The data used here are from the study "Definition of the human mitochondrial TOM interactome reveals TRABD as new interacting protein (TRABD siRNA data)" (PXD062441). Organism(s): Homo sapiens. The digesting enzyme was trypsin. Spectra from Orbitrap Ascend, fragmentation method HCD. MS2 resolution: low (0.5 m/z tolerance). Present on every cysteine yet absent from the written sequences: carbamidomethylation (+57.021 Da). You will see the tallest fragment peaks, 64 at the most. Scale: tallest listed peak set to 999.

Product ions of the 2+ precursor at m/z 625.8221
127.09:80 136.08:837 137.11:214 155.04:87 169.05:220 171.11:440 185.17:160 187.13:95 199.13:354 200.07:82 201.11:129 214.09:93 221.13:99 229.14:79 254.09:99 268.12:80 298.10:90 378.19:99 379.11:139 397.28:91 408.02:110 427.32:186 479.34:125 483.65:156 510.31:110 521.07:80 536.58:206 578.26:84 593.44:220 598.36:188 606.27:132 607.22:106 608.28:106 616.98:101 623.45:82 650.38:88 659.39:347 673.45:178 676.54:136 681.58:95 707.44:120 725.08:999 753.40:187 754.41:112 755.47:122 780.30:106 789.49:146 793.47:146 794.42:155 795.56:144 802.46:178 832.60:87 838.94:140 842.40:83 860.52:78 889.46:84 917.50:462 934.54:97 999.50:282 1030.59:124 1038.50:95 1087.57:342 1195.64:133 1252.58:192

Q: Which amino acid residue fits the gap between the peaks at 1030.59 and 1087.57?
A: Gap 56.98: glycine (G), residue mass 57.02.

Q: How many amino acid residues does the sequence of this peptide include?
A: It has 10 residues.

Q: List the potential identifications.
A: YGIDEYLELK[Label:13C(6)15N(2)]
Reliability: high
Alternative assignments: -

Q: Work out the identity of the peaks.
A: 155.04 = y1 | 221.13 = b2 | 268.12 = y2 | 397.28 = y3 | 510.31 = y4 | 578.26 = b5 | 616.98 = parent-H2O^2 | 673.45 = y5 | 802.46 = y6 | 917.50 = y7 | 1030.59 = y8 | 1087.57 = y9

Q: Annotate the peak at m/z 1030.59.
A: The identity of the m/z 1030.59 peak is y8: the last 8 residues (IDEYLELK), charge 1+.